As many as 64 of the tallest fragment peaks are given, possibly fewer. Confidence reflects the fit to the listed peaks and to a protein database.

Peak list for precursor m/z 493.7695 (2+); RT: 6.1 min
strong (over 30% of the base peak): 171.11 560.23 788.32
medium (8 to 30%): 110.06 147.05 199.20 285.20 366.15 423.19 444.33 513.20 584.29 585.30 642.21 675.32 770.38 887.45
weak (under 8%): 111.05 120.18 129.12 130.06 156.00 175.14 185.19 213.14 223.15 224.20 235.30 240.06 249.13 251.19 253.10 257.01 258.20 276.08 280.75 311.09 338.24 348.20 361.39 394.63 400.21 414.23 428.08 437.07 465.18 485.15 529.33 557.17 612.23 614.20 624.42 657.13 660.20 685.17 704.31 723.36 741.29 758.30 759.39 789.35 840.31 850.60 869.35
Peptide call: VVLDHFEK (near certain)
PTMs: none | Formula: C46H71N11O13 | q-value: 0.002 | Residues whose order the peaks leave open: none
Peak assignments: 110.06 = immonium H; 120.18 = immonium F; 129.12 = y1-H2O+; 147.05 = y1+; 171.11 = a2+; 199.20 = b2+; 258.20 = y2-H2O+; 276.08 = y2+; 280.75 = y4++; 338.24 = y5++; 394.63 = y6++; 423.19 = y3+; 444.33 = y7++; 560.23 = y4+; 675.32 = y5+; 770.38 = y6-H2O+; 788.32 = y6+; 789.35 = y6+ isotope; 840.31 = b7+; 887.45 = y7+

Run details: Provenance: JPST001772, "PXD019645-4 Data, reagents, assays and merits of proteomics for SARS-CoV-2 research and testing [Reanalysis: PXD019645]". Enzymatic digestion was performed using trypsin. Analysis was carried out on Orbitrap Fusion Lumos. Fragment tolerance: 0.5 m/z.